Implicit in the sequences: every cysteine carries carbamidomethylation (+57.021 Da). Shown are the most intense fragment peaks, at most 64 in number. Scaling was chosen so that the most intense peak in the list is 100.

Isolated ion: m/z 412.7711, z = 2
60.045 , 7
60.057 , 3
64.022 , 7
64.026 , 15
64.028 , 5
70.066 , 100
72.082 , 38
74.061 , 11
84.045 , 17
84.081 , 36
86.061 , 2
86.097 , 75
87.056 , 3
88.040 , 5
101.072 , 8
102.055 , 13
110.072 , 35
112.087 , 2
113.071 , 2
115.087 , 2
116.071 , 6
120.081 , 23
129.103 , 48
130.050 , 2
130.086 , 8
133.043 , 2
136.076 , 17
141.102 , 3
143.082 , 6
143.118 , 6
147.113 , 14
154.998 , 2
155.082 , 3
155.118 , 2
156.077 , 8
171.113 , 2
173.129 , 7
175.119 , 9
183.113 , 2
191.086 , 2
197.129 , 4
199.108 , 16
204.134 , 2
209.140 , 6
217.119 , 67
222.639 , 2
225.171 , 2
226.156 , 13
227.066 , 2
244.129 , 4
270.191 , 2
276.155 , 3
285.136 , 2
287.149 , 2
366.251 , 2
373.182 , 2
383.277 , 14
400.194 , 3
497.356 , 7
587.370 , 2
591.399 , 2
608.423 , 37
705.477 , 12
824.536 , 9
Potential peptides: {"RILPKPT": 0.80}
Neutral mass: 823.528 Da
Peak labels:
mz,ion
70.066,immonium P
74.061,immonium T
84.081,immonium K-NH3
86.097,immonium L/I
102.055,y1-H2O
112.087,immonium R-NH3
199.108,y2-H2O
217.119,y2
226.156,internal-PK
270.191,b2
366.251,b3-NH3
383.277,b3
591.399,b5-NH3
608.423,b5
705.477,b6
824.536,p

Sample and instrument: The sample derives from Mus musculus. Digestion was done with trypsin. The measurements were made on timsTOF. Where isotope peaks gave a fragment's charge, it was converted to its singly charged m/z.